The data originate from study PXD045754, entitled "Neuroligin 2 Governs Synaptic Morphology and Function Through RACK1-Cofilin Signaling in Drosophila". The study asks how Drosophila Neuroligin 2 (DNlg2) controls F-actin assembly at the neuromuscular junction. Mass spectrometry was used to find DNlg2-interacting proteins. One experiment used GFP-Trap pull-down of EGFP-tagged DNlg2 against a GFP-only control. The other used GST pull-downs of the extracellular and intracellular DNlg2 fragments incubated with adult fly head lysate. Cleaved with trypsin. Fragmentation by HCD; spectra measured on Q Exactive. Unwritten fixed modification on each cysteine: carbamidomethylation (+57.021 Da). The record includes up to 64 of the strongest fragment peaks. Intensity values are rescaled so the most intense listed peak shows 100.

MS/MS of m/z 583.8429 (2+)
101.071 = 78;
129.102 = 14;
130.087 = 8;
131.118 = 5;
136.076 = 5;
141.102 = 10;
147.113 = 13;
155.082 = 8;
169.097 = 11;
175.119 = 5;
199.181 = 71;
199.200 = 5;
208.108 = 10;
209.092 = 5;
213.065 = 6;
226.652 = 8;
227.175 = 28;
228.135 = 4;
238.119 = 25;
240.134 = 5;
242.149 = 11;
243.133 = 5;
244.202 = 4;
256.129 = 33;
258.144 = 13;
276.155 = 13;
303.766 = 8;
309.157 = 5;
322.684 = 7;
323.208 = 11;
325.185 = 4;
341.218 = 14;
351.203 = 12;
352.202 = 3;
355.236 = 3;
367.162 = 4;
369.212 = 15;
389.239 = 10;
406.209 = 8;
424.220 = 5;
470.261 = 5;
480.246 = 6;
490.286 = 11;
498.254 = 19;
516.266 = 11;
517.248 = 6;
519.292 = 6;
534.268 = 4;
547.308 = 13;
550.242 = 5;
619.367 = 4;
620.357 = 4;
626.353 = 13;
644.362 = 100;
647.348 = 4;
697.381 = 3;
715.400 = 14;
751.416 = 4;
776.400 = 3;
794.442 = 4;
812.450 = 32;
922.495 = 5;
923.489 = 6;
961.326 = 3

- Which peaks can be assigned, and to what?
  147.11 is y1, 276.16 is y2, 389.24 is y3, 490.29 is y4, 547.31 is y5, 644.36 is y6, 322.68 is y6++, 715.40 is y7, 812.45 is y8, 227.18 is b2, 355.24 is b3, 129.10 is y1-H2O, 130.09 is y1-NH3, 258.14 is y2-H2O, 626.35 is y6-H2O, 697.38 is y7-H2O, 794.44 is y8-H2O, 922.50 is y9-H2O, 923.49 is y9-NH3, 199.18 is a2, 141.10 is internal PA-CO, 155.08 is internal PG, 169.10 is internal PA, 238.12 is internal PGT-H2O, 242.15 is internal LQ, 243.13 is internal IE, 256.13 is internal PGT, 369.21 is internal PGTI, 424.22 is internal PAPGT, 498.25 is internal PGTIE, 101.07 is immonium Q

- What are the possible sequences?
  1. LLQPAPGTIEK (prob. 99%)

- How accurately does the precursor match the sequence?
  The theoretical value, m/z 583.8426, yields a relative error of +0.5 ppm.

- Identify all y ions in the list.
  y1, y2, y3, y4, y5, y6, y7 and y8.